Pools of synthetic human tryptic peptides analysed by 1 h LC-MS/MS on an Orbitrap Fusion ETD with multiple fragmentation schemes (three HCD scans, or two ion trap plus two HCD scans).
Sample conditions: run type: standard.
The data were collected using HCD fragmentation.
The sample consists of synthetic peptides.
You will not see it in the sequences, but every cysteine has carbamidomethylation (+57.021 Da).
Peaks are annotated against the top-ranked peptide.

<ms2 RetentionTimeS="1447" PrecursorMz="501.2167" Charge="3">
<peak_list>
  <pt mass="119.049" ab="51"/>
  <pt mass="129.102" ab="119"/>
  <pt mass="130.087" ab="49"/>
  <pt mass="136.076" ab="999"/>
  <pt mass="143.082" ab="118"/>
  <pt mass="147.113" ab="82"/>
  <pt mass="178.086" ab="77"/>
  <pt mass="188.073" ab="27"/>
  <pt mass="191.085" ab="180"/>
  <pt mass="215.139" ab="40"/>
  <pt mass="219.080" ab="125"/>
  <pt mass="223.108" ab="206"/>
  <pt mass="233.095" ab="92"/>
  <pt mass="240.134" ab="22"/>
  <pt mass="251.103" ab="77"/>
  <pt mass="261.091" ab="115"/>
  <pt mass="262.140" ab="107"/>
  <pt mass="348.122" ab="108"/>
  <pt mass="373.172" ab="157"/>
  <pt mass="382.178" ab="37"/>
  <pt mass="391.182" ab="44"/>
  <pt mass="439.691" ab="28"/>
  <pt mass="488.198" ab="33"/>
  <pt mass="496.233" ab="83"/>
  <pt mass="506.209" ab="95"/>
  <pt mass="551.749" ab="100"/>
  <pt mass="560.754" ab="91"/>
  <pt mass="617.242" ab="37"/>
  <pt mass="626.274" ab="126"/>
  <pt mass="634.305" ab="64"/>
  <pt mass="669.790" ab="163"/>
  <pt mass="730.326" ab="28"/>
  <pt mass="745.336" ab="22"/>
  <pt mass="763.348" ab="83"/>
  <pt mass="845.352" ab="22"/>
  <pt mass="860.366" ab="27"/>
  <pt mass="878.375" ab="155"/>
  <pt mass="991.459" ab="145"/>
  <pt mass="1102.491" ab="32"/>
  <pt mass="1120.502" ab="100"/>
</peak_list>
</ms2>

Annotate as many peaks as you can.
147.113 is y1 +K; 262.140 is y2 +D; 391.182 is y3 +E; 506.209 is y4 +D; 634.305 is y5 +K; 763.348 is y6 +E; 382.178 is y6 2+; 878.375 is y7 +D; 439.691 is y7 2+; 991.459 is y8 +L; 496.233 is y8 2+; 1120.502 is y9 +E; 560.754 is y9 2+; 626.274 is y10 2+ +M; 669.790 is y11 2+ +S; 251.103 is b2 +YS; 129.102 is y1-H2O; 130.087 is y1-NH3; 373.172 is y3-H2O; 488.198 is y4-H2O; 745.336 is y6-H2O; 860.366 is y7-H2O; 1102.491 is y9-H2O; 551.749 is y9-H2O 2+; 233.095 is b2-H2O; 223.108 is a2; 191.085 is internal SM-CO; 219.080 is internal SM; 261.091 is internal ME; 348.122 is internal SME; 136.076 is Y immonium

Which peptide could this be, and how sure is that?
YSMELDEKDEDK
Assignment confidence: 99%

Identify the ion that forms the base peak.
That peak, m/z 136.076, is Y immonium: the immonium ion of tyrosine.